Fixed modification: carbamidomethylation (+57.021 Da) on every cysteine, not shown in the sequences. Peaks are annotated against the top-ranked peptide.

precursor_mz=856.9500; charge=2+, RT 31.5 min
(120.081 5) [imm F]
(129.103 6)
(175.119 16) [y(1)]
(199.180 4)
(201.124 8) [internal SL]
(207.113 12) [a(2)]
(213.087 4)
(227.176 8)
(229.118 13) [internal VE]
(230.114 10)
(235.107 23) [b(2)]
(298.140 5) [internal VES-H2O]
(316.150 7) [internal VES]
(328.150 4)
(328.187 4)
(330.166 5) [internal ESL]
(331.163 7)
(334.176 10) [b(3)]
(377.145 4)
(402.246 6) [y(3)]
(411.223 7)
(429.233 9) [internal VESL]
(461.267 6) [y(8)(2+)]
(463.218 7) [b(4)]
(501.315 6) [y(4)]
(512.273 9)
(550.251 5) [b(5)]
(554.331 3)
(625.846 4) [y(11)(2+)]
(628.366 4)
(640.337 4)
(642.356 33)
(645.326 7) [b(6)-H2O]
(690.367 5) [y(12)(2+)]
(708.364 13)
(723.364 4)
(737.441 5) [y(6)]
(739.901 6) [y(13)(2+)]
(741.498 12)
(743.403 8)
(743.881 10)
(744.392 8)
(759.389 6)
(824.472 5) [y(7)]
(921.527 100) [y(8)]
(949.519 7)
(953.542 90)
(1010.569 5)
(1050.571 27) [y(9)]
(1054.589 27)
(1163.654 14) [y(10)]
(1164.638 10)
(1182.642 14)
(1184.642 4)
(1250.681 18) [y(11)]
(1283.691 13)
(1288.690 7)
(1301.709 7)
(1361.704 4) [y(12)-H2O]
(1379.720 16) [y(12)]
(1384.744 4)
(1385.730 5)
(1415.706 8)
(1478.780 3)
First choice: SFVESLEPSHVVQVR, secure, 99%
Modifications: none
Elemental formula: C76H121N21O24
Error: -2.3 ppm
Intensity explained: 49%
Bond coverage: 11 of 14
Source protein: Large ribosomal subunit protein mL45 (MRPL45, Q9BRJ2)
Protein positions: 184-198
Residues the ladder does not order: S1-F2, H10-V11, Q13-V14

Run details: The sample derives from Homo sapiens. The technique used to fragment the peptides was HCD.